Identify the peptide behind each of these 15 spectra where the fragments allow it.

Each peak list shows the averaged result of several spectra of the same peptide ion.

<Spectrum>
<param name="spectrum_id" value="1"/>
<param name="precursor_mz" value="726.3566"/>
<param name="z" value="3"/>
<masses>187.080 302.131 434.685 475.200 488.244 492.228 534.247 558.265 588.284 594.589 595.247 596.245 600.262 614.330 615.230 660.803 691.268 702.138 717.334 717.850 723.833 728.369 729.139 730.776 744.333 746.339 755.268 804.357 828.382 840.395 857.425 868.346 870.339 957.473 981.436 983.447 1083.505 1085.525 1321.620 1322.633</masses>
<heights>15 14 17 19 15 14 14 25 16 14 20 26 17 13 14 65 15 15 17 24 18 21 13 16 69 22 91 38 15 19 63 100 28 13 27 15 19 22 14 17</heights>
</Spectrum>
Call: LQQMGWIPELILC[+57.0215]SDAM[+15.9949]R, probability 0.90
Molecular formula: C94H153N25O28S3 | Bonds covered: 8 of 17 | Residues the ladder does not order: L1-G5, P8-E9, S14-R18
Matched peaks: y5 = 595.247 | y6 = 755.268 | y7 = 868.346 | y7++ = 434.685 | y8 = 981.436 | y11++ = 660.803 | y12++ = 717.334 | b5 = 558.265 | b6 = 744.333 | b7 = 857.425 | b9 = 1083.505 | y6-CH4SO = 691.268 | y7-CH4SO = 804.357 | b7-NH3 = 840.395

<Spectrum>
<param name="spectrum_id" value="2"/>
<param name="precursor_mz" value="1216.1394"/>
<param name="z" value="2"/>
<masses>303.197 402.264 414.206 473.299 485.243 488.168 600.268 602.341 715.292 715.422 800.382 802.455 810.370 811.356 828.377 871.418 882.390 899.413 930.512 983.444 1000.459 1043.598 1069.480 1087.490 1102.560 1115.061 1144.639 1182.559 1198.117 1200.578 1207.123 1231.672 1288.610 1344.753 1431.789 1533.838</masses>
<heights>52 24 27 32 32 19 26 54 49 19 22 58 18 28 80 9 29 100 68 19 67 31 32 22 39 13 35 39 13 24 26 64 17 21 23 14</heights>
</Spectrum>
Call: NIWADDLATSLSTLQSLEAVVGK, probability 0.99
Molecular formula: C107H175N27O37 | Bonds covered: 19 of 22 | Residues the ladder does not order: N1-I2, V21-K23
Matched peaks: y3 = 303.197 | y4 = 402.264 | y5 = 473.299 | y6 = 602.341 | y7 = 715.422 | y8 = 802.455 | y9 = 930.512 | y10 = 1043.598 | y11 = 1144.639 | y12 = 1231.672 | y13 = 1344.753 | y14 = 1431.789 | y21++ = 1102.560 | b3 = 414.206 | b4 = 485.243 | b5 = 600.268 | b6 = 715.292 | b7 = 828.377 | b8 = 899.413 | b9 = 1000.459 | b10 = 1087.490 | b11 = 1200.578 | b7-H2O = 810.370 | b7-NH3 = 811.356 | b8-NH3 = 882.390 | b10-H2O = 1069.480 | b11-H2O = 1182.559 | a7 = 800.382 | a8 = 871.418 | prec-H2O++ = 1207.123 | internal WADD = 488.168

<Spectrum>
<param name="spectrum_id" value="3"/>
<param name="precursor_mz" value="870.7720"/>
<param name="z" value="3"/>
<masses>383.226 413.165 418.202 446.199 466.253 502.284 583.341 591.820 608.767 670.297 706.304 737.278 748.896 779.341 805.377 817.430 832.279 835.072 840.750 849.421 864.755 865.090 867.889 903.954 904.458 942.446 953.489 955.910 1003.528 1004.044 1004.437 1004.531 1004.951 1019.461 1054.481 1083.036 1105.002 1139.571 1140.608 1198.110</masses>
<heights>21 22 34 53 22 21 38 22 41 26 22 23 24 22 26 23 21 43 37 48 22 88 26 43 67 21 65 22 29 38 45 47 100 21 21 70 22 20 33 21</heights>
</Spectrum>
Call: M[+15.9949]ANLC[+57.0215]VVSSHTVNGVAELHSN[+0.9840]ILK, probability 0.30 / M[+15.9949]ANLC[+57.0215]VVSSHTVN[+0.9840]GVAELHSNILK, probability 0.30
The site of the modification is ambiguous.
Matched peaks (first sequence): y17++ = 903.954 | y18++ = 953.489 | y20++ = 1083.036 | y21++ = 1139.571 | b4 = 446.199 | b11++ = 608.767 | a4 = 418.202 | prec-CH4SO+++ = 849.421 | prec-H2O+++ = 864.755 | internal SSHT = 413.165 | y17++ 13C = 904.458

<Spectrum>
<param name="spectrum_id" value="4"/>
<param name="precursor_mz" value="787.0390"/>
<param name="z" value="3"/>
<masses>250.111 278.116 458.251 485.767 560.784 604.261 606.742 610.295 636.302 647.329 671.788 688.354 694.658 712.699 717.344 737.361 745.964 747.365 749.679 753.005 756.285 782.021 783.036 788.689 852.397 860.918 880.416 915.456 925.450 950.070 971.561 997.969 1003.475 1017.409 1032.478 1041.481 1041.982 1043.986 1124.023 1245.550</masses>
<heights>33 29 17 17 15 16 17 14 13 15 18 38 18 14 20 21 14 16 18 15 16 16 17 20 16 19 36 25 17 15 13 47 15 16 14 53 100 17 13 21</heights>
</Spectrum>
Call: NYSFEEVN[+0.9840]HHMPEQLATIAK, probability 0.50 / NYSFEEVNHHMPEQ[+0.9840]LATIAK, probability 0.05
The site of the modification is ambiguous.
Matched peaks (first sequence): y9++ = 485.767 | y12++ = 688.354 | y17++ = 997.969 | y18++ = 1041.481 | y18+++ = 694.658 | b2 = 278.116 | y13-NH3++ = 737.361 | y16-H2O++ = 915.456 | y18-H2O++ = 1032.478 | a2 = 250.111 | y18++ 13C = 1041.982

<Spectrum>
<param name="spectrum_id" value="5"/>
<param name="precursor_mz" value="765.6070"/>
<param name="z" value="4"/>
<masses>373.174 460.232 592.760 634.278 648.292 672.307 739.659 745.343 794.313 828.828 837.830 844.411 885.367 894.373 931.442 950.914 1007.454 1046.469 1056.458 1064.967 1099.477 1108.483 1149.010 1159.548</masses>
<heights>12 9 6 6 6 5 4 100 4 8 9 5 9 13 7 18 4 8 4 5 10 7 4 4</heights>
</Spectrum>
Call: LHFHDC[+57.0215]FVQGC[+57.0215]DASLLLDSVPGMPSEK, probability 0.90
Molecular formula: C133H203N35O42S3 | Bonds covered: 12 of 26 | Residues the ladder does not order: L1-V8, G10-A13, G22-M23, P24-K27
Matched peaks: y4 = 460.232 | y6 = 648.292 | y7 = 745.343 | y7++ = 373.174 | y8 = 844.411 | y9 = 931.442 | y10 = 1046.469 | y11 = 1159.548 | b8 = 1056.458 | b9++ = 592.760 | b13++ = 794.313 | b14++ = 837.830 | b15++ = 894.373 | b16++ = 950.914 | b16+++ = 634.278 | b17++ = 1007.454 | b18++ = 1064.967 | b19++ = 1108.483 | b14-H2O++ = 828.828 | b15-H2O++ = 885.367 | b19-H2O++ = 1099.477 | b20-H2O++ = 1149.010

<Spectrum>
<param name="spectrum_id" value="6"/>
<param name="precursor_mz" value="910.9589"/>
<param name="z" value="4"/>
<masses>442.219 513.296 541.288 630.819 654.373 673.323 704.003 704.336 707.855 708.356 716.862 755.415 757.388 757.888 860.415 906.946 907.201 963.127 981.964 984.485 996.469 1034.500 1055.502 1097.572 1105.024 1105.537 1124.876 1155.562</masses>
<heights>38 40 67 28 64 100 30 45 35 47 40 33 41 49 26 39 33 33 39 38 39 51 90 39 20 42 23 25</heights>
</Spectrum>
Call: LGVGDVITGGDLYATVFENTLM[+15.9949]QHHVALPPGSMGK, probability 0.90
Molecular formula: C161H254N42O50S2 | Bonds covered: 13 of 34 | Organism: Zea mays | Residues the ladder does not order: L1-G4, G9-D11, Y13-A14, E18-N19, T20-L28, P29-K35
Matched peaks: y7 = 673.323 | y16++ = 860.415 | y18++ = 981.964 | y19++ = 1055.502 | y19+++ = 704.003 | y20++ = 1105.024 | y21++ = 1155.562 | y28+++ = 996.469 | y31+++ = 1105.537 | b5 = 442.219 | b6 = 541.288 | b7 = 654.373 | b8 = 755.415 | b11 = 984.485 | b12 = 1097.572 | a6 = 513.296 | y19+++ 13C = 704.336

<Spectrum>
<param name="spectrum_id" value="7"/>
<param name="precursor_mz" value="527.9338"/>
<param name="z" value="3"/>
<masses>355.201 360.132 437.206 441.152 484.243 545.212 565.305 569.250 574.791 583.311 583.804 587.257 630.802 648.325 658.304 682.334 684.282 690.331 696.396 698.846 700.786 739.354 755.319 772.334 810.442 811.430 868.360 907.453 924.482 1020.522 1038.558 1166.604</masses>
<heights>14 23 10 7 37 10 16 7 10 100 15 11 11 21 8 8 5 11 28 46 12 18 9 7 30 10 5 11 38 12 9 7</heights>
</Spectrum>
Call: NATEELNNIVEHAK, probability 0.99
Molecular formula: C66H108N20O25 | Bonds covered: 10 of 13 | Residues the ladder does not order: N1-A2, H12-K14
Matched peaks: y3 = 355.201 | y4 = 484.243 | y5 = 583.311 | y6 = 696.396 | y7 = 810.442 | y8 = 924.482 | y10 = 1166.604 | y10++ = 583.804 | y11++ = 648.325 | y12++ = 698.846 | b5 = 545.212 | b6 = 658.304 | b7 = 772.334 | y5-H2O = 565.305 | y8-NH3 = 907.453 | y9-NH3 = 1020.522 | y10-H2O++ = 574.791 | y12-NH3++ = 690.331 | b7-NH3 = 755.319 | b8-H2O = 868.360 | internal TEE = 360.132 | internal VEHA = 437.206

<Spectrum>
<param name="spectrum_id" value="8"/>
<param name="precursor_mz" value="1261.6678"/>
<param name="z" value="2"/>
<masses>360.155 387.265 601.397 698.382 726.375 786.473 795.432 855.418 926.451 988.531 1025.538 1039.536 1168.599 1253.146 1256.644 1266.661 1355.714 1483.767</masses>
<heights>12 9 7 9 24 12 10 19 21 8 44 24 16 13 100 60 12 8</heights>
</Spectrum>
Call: LMDLPGVEALQVPGNSDGQTLIVR, probability 0.99
Molecular formula: C109H184N30O36S | Bonds covered: 12 of 23 | Residues the ladder does not order: L1-D3, P5-V7, P13-N15, S16-D17, G18-Q19, T20-L21, I22-R24
Matched peaks: y3 = 387.265 | y5 = 601.397 | y7 = 786.473 | y9 = 988.531 | y12 = 1256.644 | y13 = 1355.714 | y14 = 1483.767 | y20++ = 1025.538 | b3 = 360.155 | b7 = 726.375 | b8 = 855.418 | b9 = 926.451 | b10 = 1039.536 | b12 = 1266.661 | a7 = 698.382 | prec-NH3++ = 1253.146

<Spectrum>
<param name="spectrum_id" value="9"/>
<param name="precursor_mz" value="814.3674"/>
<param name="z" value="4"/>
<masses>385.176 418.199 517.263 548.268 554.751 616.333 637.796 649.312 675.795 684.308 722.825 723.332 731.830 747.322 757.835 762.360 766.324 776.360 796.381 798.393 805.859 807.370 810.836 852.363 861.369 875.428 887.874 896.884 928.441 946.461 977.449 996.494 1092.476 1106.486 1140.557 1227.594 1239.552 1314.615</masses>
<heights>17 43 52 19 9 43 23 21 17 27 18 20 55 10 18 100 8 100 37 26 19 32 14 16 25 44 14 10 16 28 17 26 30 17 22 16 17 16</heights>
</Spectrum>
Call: NAQAAGVTAHYYEDETAPTGTC[+57.0215]AVC[+57.0215]VVGGER, probability 0.90
Molecular formula: C135H208N40O50S2 | Bonds covered: 11 of 30 | Residues the ladder does not order: N1-A4, A5-E15, P18-T21, G28-R31
Matched peaks: y4 = 418.199 | y5 = 517.263 | y6 = 616.333 | y7 = 776.360 | y8 = 875.428 | y9 = 946.461 | y10 = 1106.486 | y14++ = 731.830 | b4 = 385.176 | b15++ = 810.836 | b16++ = 861.369 | b17++ = 896.884 | y9-H2O = 928.441 | y14-H2O++ = 722.825 | b16-H2O++ = 852.363 | b17-H2O++ = 887.874 | y14-H2O++ 13C = 723.332

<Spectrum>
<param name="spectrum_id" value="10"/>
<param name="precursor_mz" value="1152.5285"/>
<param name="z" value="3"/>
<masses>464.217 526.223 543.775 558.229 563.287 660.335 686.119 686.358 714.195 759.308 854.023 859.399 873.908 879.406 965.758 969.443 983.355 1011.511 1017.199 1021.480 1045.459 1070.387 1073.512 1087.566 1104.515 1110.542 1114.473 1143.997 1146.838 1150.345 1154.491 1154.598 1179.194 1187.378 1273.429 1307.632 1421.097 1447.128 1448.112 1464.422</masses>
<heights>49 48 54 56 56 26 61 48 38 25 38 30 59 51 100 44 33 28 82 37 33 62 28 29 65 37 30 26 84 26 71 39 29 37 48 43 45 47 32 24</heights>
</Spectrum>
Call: NSYVVPHSESADQVAIDIDYHHNMYASHQK, probability 0.60
Matched peaks: y17++ = 1021.480 | y25++ = 1447.128 | b4 = 464.217 | b5 = 563.287 | b6 = 660.335 | b11-NH3 = 1154.491 | prec-NH3+++ = 1146.838

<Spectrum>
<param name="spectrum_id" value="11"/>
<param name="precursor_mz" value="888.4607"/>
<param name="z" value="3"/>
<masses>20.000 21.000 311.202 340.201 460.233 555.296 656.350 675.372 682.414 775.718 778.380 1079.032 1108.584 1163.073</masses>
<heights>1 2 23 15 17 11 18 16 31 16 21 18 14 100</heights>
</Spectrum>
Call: PAAVPAPAPENKPDAEPAAAAAPVPDTK, probability 0.60
Matched peaks: y4 = 460.233 | y6 = 656.350 | y12 = 1108.584 | y22++ = 1079.032 | y24++ = 1163.073 | b8 = 675.372 | b16++ = 778.380

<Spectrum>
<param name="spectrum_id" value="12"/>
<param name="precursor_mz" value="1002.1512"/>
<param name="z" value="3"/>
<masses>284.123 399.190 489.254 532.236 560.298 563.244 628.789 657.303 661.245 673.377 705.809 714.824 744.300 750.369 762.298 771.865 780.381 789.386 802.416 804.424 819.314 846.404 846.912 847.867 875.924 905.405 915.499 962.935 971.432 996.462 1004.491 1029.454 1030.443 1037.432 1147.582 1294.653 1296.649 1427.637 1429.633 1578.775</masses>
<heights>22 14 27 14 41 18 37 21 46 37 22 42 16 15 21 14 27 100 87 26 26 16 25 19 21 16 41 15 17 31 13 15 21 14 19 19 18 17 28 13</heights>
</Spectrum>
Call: LM[+15.9949]N[+0.9840]GNNTGPINLGNPGEFTMLELAENVK, probability 0.60 / LM[+15.9949]NGNN[+0.9840]TGPINLGNPGEFTMLELAENVK, probability 0.20 / LM[+15.9949]NGN[+0.9840]NTGPINLGNPGEFTMLELAENVK, probability 0.10
The site of the modification is ambiguous.
Matched peaks (first sequence): y4 = 489.254 | y5 = 560.298 | y6 = 673.377 | y7 = 802.416 | y8 = 915.499 | y10 = 1147.582 | y11 = 1294.653 | y14++ = 789.386 | y15++ = 846.404 | b6 = 661.245 | b7 = 762.298 | b8 = 819.314 | b10 = 1029.454 | b14 = 1427.637 | y14-H2O++ = 780.381 | prec-NH3+++ = 996.462 | internal PGE = 284.123 | internal NLGN = 399.190 | internal PGEFT = 532.236 | y15++ 13C = 846.912

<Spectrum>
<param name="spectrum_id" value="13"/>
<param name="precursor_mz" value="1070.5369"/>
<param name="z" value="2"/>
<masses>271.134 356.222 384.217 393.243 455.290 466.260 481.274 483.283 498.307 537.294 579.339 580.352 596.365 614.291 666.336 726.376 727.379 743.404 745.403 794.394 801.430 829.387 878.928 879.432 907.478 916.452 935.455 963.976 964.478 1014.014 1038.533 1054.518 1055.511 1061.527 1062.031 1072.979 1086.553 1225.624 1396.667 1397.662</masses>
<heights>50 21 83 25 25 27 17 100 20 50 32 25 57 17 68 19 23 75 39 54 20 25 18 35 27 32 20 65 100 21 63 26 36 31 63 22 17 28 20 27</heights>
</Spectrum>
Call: NVGIVLM[+15.9949]GDGLM[+15.9949]IQ[+0.9840]EGSFVK, probability 0.99
Molecular formula: C93H154N22O31S2 | Bonds covered: 11 of 19 | Organism: Zea mays | Residues the ladder does not order: N1-V2, G8-D9, G10-L11, M12-Q14, G16-S17, F18-K20
Matched peaks: y3 = 393.243 | y5 = 537.294 | y6 = 666.336 | y9 = 1055.511 | y11 = 1225.624 | y13 = 1397.662 | y15++ = 829.387 | y16++ = 878.928 | y17++ = 935.455 | y18++ = 963.976 | b3 = 271.134 | b4 = 384.217 | b5 = 483.283 | b6 = 596.365 | b7 = 743.404 | b5-NH3 = 466.260 | b6-NH3 = 579.339 | b7-NH3 = 726.376 | a4 = 356.222 | a5 = 455.290 | prec-CH4SO++ = 1038.533 | prec-H2O++ = 1061.527 | prec-NH3++ = 1062.031 | b6-NH3 13C = 580.352 | y16++ 13C = 879.432 | y18++ 13C = 964.478

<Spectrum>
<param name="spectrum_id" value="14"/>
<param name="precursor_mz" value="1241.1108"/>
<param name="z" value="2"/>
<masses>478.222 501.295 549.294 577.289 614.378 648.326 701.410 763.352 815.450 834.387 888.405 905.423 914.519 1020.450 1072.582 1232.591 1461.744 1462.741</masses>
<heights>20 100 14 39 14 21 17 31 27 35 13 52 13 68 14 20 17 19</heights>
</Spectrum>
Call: LSNYVADAADPYESAVNSLPSAVK, probability 0.99
Molecular formula: C109H169N27O39 | Bonds covered: 13 of 23 | Residues the ladder does not order: L1-Y4, P11-E13, S14-A15, P20-K24
Matched peaks: y5 = 501.295 | y6 = 614.378 | y7 = 701.410 | y8 = 815.450 | y9 = 914.519 | y11 = 1072.582 | y14 = 1461.744 | b4 = 478.222 | b5 = 577.289 | b6 = 648.326 | b7 = 763.352 | b8 = 834.387 | b9 = 905.423 | b10 = 1020.450 | b9-NH3 = 888.405 | a5 = 549.294 | y14 13C = 1462.741

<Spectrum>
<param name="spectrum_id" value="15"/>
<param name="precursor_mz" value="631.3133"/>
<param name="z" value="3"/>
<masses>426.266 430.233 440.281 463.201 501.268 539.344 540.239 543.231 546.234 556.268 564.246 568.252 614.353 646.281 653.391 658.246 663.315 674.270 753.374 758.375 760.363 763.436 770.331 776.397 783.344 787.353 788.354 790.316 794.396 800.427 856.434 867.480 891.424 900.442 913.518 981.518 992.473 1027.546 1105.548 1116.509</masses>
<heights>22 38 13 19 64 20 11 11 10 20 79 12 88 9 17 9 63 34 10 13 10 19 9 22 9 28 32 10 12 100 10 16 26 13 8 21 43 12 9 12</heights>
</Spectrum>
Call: MAINDEIITDLVTQC[+57.0215]R, probability 0.99
Molecular formula: C78H134N22O28S2 | Bonds covered: 8 of 15 | Residues the ladder does not order: M1-E6, Q14-R16
Matched peaks: y3 = 463.201 | y4 = 564.246 | y5 = 663.315 | y6 = 776.397 | y7 = 891.424 | y8 = 992.473 | y9 = 1105.548 | b6 = 674.270 | b7 = 787.353 | b8 = 900.442 | b10 = 1116.509 | y4-H2O = 546.234 | y5-NH3 = 646.281 | b7-NH3 = 770.331

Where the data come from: Sampled organism(s): Zea mays. The peptide ions were fragmented by CID.